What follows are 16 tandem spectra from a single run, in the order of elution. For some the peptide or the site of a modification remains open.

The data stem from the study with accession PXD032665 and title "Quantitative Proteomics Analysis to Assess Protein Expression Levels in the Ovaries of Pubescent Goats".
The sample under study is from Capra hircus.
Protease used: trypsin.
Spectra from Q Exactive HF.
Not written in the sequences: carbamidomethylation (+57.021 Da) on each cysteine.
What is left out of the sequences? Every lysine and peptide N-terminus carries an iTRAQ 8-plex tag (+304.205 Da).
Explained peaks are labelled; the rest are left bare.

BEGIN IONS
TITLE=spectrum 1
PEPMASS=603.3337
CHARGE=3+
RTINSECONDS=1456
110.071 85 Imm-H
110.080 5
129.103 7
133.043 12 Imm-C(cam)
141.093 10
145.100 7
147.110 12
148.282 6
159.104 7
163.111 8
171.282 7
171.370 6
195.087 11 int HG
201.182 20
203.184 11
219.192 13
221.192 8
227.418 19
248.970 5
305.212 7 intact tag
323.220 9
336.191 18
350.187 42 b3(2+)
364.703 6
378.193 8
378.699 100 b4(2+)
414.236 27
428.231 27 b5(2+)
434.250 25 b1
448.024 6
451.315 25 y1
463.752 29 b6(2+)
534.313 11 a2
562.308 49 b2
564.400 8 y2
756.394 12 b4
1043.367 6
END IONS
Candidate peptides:
* EQHGVAASCLK - 99%

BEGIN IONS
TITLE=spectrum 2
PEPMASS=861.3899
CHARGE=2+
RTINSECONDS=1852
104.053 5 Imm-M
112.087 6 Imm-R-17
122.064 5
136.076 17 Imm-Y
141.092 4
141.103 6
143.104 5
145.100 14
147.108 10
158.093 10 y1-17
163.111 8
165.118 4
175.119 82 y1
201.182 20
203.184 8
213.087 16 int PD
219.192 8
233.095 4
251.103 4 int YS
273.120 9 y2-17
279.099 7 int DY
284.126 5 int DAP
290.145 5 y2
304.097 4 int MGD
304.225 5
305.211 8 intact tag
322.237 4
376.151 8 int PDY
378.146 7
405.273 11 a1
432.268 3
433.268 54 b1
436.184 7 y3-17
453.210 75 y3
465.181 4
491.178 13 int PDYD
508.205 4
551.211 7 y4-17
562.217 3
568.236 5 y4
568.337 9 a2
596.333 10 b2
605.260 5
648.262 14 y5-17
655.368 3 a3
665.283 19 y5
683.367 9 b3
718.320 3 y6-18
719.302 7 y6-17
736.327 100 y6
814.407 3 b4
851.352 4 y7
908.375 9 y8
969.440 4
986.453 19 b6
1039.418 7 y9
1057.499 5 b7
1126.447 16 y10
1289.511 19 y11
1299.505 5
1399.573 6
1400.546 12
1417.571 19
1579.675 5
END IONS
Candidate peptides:
* QYSMGDAPDYDR - 99%

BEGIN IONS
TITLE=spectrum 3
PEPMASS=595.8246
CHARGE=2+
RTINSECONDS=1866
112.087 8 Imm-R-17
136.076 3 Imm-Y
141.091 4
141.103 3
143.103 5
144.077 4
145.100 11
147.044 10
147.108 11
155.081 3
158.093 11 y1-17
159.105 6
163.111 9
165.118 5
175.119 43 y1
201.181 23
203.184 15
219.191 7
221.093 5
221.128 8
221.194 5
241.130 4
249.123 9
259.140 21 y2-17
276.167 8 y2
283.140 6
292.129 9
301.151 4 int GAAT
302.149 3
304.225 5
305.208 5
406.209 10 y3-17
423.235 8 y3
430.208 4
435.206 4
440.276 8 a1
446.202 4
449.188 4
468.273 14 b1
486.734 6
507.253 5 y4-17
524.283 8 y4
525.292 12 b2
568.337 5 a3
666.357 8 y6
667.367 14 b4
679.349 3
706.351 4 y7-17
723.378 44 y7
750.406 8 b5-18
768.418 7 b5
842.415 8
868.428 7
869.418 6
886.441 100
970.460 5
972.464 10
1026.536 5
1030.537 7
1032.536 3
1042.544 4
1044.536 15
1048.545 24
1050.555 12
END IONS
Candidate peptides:
* YGAATFTR - 99%

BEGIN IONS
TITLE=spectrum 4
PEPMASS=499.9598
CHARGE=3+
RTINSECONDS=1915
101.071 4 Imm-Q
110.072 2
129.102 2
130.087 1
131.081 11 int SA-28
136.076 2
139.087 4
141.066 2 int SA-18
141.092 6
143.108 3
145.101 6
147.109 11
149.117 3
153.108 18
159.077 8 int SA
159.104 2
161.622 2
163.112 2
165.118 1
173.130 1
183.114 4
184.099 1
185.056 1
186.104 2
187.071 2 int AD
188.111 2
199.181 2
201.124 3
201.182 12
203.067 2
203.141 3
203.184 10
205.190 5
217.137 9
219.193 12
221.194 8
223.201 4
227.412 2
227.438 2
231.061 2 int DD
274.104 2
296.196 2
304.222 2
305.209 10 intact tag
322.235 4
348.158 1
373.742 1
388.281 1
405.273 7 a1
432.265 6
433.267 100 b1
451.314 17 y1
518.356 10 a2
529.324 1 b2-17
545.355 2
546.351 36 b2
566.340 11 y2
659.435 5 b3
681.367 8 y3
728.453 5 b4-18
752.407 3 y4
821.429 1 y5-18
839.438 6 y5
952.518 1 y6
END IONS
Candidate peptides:
* QILSADDK - 99%

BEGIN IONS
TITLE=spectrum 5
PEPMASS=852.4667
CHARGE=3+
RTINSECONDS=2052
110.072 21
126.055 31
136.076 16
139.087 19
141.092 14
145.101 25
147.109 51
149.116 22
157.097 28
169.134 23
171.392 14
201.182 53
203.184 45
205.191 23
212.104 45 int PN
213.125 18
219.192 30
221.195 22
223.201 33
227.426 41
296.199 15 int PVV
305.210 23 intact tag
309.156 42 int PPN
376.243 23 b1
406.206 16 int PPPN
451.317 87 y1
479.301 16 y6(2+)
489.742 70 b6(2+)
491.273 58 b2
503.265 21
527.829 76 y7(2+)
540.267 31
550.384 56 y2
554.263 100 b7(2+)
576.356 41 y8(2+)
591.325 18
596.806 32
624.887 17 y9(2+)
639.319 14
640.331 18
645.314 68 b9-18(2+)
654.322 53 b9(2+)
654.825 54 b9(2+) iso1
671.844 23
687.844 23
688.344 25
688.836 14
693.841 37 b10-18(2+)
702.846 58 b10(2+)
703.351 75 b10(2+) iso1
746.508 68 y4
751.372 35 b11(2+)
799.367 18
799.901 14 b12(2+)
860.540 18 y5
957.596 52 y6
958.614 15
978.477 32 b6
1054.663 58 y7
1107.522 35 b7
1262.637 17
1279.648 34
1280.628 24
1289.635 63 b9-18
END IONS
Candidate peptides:
* ADSREDEISPPPPNPVVK - 99%

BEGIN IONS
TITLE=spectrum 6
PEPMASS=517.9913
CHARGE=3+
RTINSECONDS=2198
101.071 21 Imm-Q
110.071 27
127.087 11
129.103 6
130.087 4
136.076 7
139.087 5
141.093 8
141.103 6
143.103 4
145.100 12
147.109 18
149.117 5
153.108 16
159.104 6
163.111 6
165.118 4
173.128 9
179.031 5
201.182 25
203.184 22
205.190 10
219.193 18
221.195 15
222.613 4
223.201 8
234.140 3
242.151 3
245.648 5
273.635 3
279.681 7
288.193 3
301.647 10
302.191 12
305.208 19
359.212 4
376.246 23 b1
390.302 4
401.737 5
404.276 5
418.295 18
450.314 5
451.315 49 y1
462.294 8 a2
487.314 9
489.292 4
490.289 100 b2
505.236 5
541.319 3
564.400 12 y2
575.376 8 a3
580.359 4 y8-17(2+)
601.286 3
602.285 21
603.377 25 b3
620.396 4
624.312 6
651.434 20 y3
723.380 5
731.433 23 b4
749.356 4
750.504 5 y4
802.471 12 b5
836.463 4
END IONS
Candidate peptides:
* ANIQAVSLK - 99%

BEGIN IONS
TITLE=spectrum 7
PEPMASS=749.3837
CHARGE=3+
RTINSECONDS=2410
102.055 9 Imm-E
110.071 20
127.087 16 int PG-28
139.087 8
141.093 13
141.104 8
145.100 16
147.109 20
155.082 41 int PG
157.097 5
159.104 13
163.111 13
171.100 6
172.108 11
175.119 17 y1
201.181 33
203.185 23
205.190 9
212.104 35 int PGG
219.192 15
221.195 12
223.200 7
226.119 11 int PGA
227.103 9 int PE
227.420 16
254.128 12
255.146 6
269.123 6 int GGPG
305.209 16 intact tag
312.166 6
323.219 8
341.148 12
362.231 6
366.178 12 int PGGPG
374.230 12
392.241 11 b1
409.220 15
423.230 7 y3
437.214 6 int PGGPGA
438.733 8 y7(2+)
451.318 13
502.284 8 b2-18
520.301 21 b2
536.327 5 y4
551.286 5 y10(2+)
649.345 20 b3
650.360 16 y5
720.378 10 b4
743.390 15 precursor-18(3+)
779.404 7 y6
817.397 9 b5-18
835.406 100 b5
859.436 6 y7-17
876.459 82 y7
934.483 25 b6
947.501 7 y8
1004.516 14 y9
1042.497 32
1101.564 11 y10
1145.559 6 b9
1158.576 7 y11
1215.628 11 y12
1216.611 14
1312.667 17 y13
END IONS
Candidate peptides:
* SQEADVPGGPGAPENLTFR - 99%

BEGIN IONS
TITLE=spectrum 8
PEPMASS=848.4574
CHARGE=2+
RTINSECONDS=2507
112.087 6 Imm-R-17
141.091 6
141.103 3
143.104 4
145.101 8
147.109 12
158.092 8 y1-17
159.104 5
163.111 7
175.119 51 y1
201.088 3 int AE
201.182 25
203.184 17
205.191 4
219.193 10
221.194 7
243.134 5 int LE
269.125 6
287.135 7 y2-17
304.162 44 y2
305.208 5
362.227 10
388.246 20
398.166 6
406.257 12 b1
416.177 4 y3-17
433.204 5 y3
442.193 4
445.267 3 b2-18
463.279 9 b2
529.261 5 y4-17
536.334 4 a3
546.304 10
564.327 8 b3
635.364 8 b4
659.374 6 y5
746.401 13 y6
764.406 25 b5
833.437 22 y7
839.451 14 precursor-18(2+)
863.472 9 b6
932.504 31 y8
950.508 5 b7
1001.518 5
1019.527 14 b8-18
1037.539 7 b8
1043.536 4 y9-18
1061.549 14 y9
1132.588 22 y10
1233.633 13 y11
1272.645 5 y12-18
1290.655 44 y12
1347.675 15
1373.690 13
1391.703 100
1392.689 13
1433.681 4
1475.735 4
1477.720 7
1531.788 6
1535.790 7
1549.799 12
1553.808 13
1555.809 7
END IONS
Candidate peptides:
* TGTAEVSSILEER - 99%

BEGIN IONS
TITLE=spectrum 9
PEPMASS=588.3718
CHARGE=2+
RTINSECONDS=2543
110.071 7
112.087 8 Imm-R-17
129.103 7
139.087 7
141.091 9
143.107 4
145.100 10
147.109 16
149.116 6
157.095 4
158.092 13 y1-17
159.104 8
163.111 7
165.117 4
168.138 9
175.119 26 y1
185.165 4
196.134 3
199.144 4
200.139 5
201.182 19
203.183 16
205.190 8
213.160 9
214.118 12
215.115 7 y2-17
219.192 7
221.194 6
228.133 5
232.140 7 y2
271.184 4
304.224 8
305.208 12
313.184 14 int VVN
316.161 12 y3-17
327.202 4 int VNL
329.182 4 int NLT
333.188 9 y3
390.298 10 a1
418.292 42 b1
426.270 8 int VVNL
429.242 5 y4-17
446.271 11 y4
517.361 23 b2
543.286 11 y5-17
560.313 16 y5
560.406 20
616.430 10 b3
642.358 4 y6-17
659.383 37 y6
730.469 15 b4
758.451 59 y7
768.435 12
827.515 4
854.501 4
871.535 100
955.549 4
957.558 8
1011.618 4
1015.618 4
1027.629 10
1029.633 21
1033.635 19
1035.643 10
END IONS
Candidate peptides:
* IVVNLTGR - 50%
* IVVNITGR - 50%

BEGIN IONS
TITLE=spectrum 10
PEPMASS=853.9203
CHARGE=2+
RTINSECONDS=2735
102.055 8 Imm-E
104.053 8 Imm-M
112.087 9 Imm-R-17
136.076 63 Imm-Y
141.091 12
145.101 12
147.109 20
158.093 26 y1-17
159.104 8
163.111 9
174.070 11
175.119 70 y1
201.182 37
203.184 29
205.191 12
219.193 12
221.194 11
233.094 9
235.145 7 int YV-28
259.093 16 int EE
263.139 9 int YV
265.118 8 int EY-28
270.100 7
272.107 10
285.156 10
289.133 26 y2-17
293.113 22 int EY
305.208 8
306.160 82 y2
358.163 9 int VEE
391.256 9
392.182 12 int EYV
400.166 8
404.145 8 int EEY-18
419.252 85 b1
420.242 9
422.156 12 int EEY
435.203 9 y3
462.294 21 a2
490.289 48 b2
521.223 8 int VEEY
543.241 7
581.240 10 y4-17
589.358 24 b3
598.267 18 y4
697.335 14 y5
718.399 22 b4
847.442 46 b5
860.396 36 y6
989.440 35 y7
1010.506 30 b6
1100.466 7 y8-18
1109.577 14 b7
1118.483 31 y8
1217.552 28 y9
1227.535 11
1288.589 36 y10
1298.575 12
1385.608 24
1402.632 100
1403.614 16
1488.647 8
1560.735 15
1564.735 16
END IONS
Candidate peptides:
* NAVEEYVYEMR - 99%

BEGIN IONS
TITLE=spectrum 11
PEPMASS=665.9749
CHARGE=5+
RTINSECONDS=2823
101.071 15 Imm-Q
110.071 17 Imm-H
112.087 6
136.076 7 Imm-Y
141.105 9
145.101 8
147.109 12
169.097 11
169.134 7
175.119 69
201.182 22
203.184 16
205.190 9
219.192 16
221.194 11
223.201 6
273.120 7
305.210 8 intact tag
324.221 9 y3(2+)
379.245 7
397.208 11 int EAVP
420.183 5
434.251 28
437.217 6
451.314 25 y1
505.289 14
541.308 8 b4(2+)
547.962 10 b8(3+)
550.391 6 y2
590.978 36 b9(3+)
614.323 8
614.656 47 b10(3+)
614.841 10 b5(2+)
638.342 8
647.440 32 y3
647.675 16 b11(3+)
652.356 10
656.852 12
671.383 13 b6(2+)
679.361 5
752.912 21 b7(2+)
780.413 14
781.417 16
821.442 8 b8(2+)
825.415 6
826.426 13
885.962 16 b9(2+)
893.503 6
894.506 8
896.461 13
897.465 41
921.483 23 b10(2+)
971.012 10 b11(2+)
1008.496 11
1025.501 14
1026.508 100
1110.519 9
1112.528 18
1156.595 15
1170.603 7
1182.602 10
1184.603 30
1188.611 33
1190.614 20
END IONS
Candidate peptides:
* KDNDFIYHEAVPALDTLQPVK - 99%
Apparently also in the isolation window: EAFQLFDR, charge 2, m/z 665.36; its peaks: y1 175.119 | b2 505.289 | b3 652.356 | b4 780.413 | b5 893.503 | y7 896.461

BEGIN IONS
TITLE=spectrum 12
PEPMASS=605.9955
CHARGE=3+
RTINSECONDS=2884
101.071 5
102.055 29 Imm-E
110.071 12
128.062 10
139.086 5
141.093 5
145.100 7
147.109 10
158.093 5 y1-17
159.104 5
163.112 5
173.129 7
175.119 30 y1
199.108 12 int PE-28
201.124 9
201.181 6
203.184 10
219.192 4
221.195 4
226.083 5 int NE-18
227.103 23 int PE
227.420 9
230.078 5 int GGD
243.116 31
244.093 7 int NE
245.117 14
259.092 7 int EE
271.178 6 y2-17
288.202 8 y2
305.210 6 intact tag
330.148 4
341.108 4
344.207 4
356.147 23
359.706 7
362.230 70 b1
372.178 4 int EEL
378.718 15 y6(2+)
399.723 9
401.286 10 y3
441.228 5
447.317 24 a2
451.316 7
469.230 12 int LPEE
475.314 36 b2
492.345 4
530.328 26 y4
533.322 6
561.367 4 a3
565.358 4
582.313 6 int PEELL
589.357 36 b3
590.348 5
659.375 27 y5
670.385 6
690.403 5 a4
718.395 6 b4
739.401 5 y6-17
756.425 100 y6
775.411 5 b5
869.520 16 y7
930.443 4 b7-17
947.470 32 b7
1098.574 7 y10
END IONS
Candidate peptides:
* GINEGGDLPEELLR - 99%

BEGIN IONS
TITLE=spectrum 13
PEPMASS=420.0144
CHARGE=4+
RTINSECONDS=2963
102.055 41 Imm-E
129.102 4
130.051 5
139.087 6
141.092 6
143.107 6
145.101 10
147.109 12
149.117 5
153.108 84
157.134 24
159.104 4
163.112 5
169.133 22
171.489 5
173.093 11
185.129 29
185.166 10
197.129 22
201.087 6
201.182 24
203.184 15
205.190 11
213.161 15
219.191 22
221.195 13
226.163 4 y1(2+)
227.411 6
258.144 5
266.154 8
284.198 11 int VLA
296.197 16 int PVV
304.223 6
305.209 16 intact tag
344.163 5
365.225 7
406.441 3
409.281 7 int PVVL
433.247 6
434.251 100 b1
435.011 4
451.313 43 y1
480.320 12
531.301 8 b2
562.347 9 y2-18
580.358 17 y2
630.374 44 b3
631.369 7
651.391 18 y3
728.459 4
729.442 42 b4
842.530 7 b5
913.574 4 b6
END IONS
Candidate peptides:
* EPVVLALAEK - 99%

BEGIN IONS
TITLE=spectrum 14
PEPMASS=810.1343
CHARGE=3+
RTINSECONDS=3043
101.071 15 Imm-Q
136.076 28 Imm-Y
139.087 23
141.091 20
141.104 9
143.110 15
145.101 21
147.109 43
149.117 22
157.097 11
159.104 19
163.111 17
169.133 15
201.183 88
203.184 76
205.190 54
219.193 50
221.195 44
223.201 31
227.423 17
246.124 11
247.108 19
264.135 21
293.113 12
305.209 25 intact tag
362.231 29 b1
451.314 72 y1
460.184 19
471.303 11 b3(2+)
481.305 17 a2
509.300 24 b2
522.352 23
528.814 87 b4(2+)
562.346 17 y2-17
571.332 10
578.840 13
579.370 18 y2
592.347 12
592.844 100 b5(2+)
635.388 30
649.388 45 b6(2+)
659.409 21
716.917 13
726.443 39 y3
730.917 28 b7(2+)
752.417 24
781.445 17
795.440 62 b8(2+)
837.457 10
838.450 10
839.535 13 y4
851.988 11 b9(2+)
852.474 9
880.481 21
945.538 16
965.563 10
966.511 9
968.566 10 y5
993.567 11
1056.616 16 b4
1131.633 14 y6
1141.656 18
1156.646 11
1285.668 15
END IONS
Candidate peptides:
* GFKDQIYEIFQK - 99%

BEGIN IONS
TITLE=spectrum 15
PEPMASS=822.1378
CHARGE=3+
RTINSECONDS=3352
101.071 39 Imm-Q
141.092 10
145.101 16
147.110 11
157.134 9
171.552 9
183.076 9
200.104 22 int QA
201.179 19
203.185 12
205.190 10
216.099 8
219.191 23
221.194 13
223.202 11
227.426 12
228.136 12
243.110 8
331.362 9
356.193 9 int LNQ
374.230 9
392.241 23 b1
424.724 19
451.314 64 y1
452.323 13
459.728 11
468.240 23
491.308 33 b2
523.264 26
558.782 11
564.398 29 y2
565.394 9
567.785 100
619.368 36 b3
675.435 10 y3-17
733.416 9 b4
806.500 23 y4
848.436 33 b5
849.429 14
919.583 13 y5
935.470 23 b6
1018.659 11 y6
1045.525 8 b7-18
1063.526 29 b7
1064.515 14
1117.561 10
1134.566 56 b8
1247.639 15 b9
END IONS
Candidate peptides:
* SVQNDSQAIAQVLNQLK - 99%

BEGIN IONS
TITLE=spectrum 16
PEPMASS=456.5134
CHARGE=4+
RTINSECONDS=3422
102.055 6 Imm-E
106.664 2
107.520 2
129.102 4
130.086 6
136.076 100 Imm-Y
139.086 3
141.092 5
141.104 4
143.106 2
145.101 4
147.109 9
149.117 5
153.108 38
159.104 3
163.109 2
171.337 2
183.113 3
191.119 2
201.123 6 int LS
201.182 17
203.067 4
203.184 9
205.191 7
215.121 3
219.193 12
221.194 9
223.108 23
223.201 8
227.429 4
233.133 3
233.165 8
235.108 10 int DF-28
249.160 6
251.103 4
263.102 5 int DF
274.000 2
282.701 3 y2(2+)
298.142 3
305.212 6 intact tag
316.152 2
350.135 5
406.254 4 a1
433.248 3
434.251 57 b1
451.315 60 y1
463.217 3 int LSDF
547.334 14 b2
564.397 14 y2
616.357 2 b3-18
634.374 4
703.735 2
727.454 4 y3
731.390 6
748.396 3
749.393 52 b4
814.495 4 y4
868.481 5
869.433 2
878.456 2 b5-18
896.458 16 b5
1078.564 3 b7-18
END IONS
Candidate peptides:
* ELSDFISYLK - 99%